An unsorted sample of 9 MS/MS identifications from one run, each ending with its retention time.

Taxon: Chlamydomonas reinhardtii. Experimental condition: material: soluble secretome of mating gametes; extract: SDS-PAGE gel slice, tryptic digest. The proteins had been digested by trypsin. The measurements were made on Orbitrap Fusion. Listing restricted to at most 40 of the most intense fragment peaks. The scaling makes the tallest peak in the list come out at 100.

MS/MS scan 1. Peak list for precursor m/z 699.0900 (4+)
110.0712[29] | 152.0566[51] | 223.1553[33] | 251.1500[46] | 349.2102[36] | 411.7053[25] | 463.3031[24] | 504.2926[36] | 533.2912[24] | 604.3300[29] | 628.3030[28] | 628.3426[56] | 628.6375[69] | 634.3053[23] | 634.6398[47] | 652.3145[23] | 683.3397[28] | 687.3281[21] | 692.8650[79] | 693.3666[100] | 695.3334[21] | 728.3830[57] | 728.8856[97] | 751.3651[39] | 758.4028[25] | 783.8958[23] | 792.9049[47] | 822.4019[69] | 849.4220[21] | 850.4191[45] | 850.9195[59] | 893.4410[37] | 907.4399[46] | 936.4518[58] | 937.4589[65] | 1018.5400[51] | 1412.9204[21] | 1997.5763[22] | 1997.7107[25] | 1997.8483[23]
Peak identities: y5 at 533.2912, y6 +A at 604.3300, y7 +M(+15.99) at 751.3651, y8 +A at 822.4019, y8++ at 411.7053, y9 +A at 893.4410, b2 +HL at 251.1500, b4 +VI at 463.3031, b6++ +PH at 349.2102, b12++ at 628.3426, b13++ +E at 692.8650, b14++ +A at 728.3830, b15++ +E at 792.9049, b16++ +D at 850.4191, b17++ +N at 907.4399, b18+++ +S at 634.3053, y8-CH4SO at 758.4028, b10-H2O++ at 504.2926, b15-H2O++ at 783.8958, a2 at 223.1553, imm H at 110.0712, b18+++ iso1 at 634.6398, b13++ iso1 at 693.3666, b14++ iso1 at 728.8856, b16++ iso1 at 850.9195
Possible identities: {"HLVIPHLGASTEEAEDNSAAM(+15.99)AADTVK": "99%"}
RT (min): 75.6

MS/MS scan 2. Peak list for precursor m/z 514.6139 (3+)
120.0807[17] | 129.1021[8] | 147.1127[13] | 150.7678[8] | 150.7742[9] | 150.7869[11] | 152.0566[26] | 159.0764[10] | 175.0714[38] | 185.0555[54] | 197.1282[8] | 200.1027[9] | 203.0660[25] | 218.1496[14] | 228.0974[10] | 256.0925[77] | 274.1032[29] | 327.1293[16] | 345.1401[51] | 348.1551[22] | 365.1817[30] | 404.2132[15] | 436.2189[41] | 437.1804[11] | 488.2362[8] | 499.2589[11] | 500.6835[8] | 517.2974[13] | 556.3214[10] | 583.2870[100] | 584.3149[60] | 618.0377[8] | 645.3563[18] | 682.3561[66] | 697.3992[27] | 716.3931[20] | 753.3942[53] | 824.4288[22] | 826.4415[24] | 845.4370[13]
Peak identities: y1 +K at 147.1127, y2 +A at 218.1496, y4 +GE at 404.2132, y5 +L at 517.2974, y6 +Q at 645.3563, y7 +A at 716.3931, y8 +E at 845.4370, b6 at 584.3149, b7 +L at 697.3992, b8 +E at 826.4415, y1-H2O at 129.1021, a6 at 556.3214
Possible identities: {"RADVAALEAQLGEAK": "99%"}
RT (min): 73.5

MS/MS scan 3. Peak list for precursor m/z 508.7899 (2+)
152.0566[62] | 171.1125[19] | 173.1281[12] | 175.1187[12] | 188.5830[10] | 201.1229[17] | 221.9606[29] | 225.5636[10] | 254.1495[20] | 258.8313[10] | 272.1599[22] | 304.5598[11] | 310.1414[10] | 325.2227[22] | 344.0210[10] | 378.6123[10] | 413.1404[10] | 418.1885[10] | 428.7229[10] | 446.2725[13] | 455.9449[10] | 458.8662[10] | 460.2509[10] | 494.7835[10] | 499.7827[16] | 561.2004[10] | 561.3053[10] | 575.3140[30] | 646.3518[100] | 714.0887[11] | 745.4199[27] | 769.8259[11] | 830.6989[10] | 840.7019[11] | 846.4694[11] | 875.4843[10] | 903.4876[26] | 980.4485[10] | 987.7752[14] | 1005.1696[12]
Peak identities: y1 +R at 175.1187, y4 +TLG at 446.2725, y5 +E at 575.3140, y6 +A at 646.3518, y7 +V at 745.4199, y8 +T at 846.4694, y9 +G at 903.4876, b2 +LG at 171.1125, b3 +T at 272.1599, b3-H2O at 254.1495, p-H2O++ at 499.7827, int. TV-CO at 173.1281, int. TV at 201.1229
Possible identities: {"LGTVAETLGR": "99%"}
RT (min): 56.1

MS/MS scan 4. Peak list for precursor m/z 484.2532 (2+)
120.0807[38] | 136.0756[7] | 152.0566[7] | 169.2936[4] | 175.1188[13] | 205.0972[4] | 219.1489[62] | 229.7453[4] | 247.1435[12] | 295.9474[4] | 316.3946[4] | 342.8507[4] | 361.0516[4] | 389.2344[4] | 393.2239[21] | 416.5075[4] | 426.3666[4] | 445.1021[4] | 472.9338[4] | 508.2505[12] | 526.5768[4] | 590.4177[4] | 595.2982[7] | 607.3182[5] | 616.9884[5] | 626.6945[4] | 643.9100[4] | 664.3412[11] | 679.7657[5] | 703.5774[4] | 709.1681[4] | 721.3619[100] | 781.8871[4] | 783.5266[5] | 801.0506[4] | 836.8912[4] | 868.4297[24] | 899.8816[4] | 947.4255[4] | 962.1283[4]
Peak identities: y1 +R at 175.1188, y3 +AF at 393.2239, y4 +D at 508.2505, y5 +V at 607.3182, y6 +G at 664.3412, y7 +G at 721.3619, y8 +F at 868.4297, b2 +VF at 247.1435, a2 at 219.1489, int. FG at 205.0972, imm F at 120.0807
Possible identities: {"VFGGVDAFR": "99%"}
RT (min): 74.1

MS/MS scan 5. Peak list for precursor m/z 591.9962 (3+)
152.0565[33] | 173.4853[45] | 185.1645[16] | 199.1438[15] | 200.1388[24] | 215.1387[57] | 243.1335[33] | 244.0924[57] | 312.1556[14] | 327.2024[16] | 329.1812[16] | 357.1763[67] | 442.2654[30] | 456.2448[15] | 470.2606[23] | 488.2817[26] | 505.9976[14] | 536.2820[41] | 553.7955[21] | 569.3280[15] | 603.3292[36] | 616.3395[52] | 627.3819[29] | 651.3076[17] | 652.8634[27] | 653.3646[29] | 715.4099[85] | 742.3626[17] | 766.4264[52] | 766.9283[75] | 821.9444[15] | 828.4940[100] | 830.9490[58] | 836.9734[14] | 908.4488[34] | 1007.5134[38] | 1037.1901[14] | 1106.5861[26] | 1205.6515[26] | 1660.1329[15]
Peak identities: y4 at 536.2820, y5 +D at 651.3076, y7 +EK at 908.4488, y8 +V at 1007.5134, y9 +V at 1106.5861, y9++ at 553.7955, y10 +V at 1205.6515, y10++ at 603.3292, y11++ +V at 652.8634, y13++ +NL at 766.4264, y14++ +E at 830.9490, b2 +IE at 243.1335, b3 +N at 357.1763, b4 +L at 470.2606, b5 +V at 569.3280, y14-H2O++ at 821.9444, a2 at 215.1387, a3 at 329.1812, a4 at 442.2654, int. VV at 199.1438, int. EN at 244.0924, int. NLV at 327.2024, int. ENLV at 456.2448, y11++ iso1 at 653.3646, y13++ iso1 at 766.9283
Possible identities: {"IENLVVVVEKDTPYR": "99%"}
RT (min): 95.5

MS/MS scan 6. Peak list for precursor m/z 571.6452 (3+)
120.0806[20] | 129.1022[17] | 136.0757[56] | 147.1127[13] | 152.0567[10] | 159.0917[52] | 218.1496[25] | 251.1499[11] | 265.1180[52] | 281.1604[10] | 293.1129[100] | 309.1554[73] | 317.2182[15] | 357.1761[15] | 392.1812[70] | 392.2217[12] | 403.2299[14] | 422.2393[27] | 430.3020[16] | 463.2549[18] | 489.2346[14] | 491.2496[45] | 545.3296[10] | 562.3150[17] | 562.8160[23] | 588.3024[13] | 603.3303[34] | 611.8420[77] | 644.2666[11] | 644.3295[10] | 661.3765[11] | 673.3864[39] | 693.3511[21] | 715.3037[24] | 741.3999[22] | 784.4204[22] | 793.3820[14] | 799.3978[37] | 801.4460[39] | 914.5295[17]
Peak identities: y1 +K at 147.1127, y2 +A at 218.1496, y3 +V at 317.2182, y4 +I at 430.3020, y5 +D at 545.3296, y6 +Q at 673.3864, y7 +Q at 801.4460, y8 +I at 914.5295, y11++ +PPN at 611.8420, y12++ +V at 661.3765, b2 +YE at 293.1129, b3 +V at 392.1812, b4 +V at 491.2496, b5 +P at 588.3024, b7 +PN at 799.3978, y1-H2O at 129.1022, y7-NH3 at 784.4204, y7-H2O++ at 392.2217, y11-NH3++ at 603.3303, a2 at 265.1180, a4 at 463.2549, int. PPN at 309.1554, int. QDI at 357.1761, int. PPNI at 422.2393, imm Y at 136.0757
Possible identities: {"YEVVPPNIQQDIVAK": "99%"}
RT (min): 88.7

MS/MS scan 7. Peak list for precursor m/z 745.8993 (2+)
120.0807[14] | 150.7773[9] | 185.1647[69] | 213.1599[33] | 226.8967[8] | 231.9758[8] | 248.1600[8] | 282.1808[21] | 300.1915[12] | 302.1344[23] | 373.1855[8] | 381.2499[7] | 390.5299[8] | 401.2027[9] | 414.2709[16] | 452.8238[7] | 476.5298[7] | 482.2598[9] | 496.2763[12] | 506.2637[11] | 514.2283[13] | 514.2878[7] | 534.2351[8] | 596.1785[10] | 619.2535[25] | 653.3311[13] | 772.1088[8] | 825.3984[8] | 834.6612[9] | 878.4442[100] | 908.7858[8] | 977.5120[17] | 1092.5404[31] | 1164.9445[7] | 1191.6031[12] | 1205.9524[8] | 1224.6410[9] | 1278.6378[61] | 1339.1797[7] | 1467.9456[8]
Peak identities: y4 at 506.2637, y5 +F at 653.3311, y7 +PQ at 878.4442, y8 +V at 977.5120, y9 +D at 1092.5404, y10 +V at 1191.6031, y11 +S at 1278.6378, b2 +VI at 213.1599, b3 +S at 300.1915, b5 +VD at 514.2878, b3-H2O at 282.1808, b4-H2O at 381.2499, b5-H2O at 496.2763, a2 at 185.1647, int. SVD at 302.1344, int. PQF at 373.1855, int. SVDV at 401.2027, int. PQFMD at 619.2535, imm F at 120.0807
Possible identities: {"VISVDVPQFMDLK": "99%"}
RT (min): 109.2

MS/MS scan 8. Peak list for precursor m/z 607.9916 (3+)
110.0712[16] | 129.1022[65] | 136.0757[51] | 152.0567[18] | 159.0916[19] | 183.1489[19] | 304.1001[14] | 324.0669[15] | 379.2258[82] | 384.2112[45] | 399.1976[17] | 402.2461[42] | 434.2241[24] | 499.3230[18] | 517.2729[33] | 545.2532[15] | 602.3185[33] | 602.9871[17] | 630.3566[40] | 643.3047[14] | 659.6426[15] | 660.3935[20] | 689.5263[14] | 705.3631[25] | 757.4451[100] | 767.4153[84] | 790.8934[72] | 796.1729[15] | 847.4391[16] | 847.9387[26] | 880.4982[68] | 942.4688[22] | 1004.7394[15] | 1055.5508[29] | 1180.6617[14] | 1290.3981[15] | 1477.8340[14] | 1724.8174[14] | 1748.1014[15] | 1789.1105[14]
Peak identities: y3 +NLR at 402.2461, y4 +D at 517.2729, y5 +L at 630.3566, y6 +H at 767.4153, y6++ at 384.2112, y7 +L at 880.4982, y11++ at 705.3631, y13++ +GN at 790.8934, y14++ +L at 847.4391, b6 at 643.3047, b8 +WI at 942.4688, b9 +L at 1055.5508, p-NH3+++ at 602.3185, imm H at 110.0712, imm W at 159.0916, y14++ iso1 at 847.9387
Possible identities: {"KLGNDDWILHLDNLR": "99%"}
RT (min): 101.6

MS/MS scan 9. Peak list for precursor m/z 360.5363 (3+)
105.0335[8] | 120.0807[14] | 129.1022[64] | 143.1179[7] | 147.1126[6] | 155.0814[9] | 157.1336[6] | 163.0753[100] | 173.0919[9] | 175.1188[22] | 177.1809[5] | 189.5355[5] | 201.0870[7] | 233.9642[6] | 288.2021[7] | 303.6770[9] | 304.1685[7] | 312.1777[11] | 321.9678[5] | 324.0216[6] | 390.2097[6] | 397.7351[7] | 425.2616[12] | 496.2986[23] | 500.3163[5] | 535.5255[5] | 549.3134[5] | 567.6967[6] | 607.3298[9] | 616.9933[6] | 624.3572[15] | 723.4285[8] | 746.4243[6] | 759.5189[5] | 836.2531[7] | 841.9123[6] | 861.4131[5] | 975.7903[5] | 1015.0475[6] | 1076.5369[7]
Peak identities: y1 +R at 175.1188, y2 +H at 312.1777, y3 +L at 425.2616, y4 +A at 496.2986, y5 +Q at 624.3572, y6 +V at 723.4285, y7++ +A at 397.7351, y5-NH3 at 607.3298, y5-NH3++ at 304.1685, a2 at 129.1022
Possible identities: {"GVEAVQALHR": "99%"}
RT (min): 41.4